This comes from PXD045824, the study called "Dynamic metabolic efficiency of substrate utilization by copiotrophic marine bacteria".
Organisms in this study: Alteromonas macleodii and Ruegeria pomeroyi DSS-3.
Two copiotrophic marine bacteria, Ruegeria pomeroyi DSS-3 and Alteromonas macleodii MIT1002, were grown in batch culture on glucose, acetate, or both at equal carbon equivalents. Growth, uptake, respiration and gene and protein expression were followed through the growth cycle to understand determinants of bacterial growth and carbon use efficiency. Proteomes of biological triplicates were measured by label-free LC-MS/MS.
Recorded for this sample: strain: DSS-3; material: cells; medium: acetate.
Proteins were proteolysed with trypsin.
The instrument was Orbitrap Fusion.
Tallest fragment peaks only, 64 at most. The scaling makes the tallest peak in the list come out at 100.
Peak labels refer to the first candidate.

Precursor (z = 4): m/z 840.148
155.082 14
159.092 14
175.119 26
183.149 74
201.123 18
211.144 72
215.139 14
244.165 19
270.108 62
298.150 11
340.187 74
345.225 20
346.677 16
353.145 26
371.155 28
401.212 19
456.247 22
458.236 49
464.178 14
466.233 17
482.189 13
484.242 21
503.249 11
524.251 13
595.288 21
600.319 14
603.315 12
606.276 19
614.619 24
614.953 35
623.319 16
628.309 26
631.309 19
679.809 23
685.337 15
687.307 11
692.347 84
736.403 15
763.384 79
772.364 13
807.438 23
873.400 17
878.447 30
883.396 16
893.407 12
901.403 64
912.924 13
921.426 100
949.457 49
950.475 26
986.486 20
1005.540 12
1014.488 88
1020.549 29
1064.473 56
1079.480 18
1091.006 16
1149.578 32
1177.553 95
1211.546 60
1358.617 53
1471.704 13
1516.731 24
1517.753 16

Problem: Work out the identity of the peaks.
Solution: 155.08 [int PG], 175.12 [y1], 183.15 [int PL-CO], 211.14 [int PL], 215.14 [int TL], 270.11 [int PGD], 298.15 [y5^2], 340.19 [int PLE], 346.68 [y6^2], 371.16 [int PGDT], 401.21 [y3], 458.24 [y4], 484.24 [int PGDTL], 503.25 [int EIYP], 595.29 [y5], 606.28 [y11^2], 614.62 [y17^3], 614.95 [y17^3+i], 628.31 [b5], 631.31 [int PGDTLF], 679.81 [y12^2], 685.34 [b6], 692.35 [y6], 763.38 [y7], 772.36 [b7], 883.40 [b8-H2O], 901.40 [b8], 921.43 [y17^2], 949.46 [y9], 1014.49 [b9], 1064.47 [y10], 1091.01 [y20^2], 1177.55 [b10], 1211.55 [y11], 1358.62 [y12], 1471.70 [y13], 1516.73 [b13]

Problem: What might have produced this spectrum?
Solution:
* VDYLHGSEIYPLEPGDTLFFDADAPHGPER 0.99

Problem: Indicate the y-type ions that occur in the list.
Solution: y1, y3, y4, y5, y6, y7, y9, y10, y11, y12, y13, y17 and y20.

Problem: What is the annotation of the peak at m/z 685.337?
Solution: The ion at m/z 685.337 is b6, corresponding to the first 6 residues (VDYLHG), charge 1+.

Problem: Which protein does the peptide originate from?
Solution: DNA-binding protein, putative (SPO1583, Q5LT31, Ruegeria pomeroyi), residues 168 to 197.

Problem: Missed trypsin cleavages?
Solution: None present.